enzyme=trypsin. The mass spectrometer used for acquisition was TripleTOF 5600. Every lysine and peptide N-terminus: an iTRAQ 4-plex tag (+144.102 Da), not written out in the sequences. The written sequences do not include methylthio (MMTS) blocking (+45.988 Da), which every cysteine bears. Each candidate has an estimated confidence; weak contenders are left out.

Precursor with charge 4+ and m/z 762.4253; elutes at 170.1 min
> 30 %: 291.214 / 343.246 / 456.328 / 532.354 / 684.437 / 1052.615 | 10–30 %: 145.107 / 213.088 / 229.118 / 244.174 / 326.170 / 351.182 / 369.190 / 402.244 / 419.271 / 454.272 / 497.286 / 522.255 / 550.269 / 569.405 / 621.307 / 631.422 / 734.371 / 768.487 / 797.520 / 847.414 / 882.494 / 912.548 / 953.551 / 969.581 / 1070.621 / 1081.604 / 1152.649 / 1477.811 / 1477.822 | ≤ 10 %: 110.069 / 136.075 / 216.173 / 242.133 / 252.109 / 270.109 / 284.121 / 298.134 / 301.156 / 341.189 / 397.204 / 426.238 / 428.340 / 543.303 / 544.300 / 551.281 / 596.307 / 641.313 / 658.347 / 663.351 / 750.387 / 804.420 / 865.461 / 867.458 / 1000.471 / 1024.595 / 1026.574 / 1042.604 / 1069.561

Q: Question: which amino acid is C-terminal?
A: That is lysine (K).

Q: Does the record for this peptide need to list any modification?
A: No, nothing to report.

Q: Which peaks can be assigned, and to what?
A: y1 +K at 291.214; y2 +Q at 419.271; y3 +L at 532.354; y4 +V at 631.422; y5 +H at 768.487; y7 +AN at 953.551; y8 +A at 1024.595; y9 +G at 1081.604; y10 +A at 1152.649; y13 +PDL at 1477.822; b1 +V at 244.174; b2 +V at 343.246; b3 +L at 456.328; b4 +L at 569.405; b5 +D at 684.437; b6 +L at 797.520; b7 +D at 912.548; b8 +G at 969.581; b9 +T at 1070.621; y2-NH3 at 402.244; b9-H2O at 1052.615; a3 at 428.340; internal-LD at 229.118; internal-NH at 252.109; internal-APD at 284.121; internal-PDL at 326.170; internal-APDL at 397.204; immonium H at 110.069; cleaved tag at 145.107

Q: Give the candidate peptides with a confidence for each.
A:
1) VVLLDLDGTLVDTAPDLAGAANHVLQK: secure

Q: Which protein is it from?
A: Phosphoglycolate phosphatase (DN052_12440, A0A2W1K0Z0), residues 14 to 40.

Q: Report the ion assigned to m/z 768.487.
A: m/z 768.487 is identified as y5, representing the last 5 residues (HVLQK), charge 1+.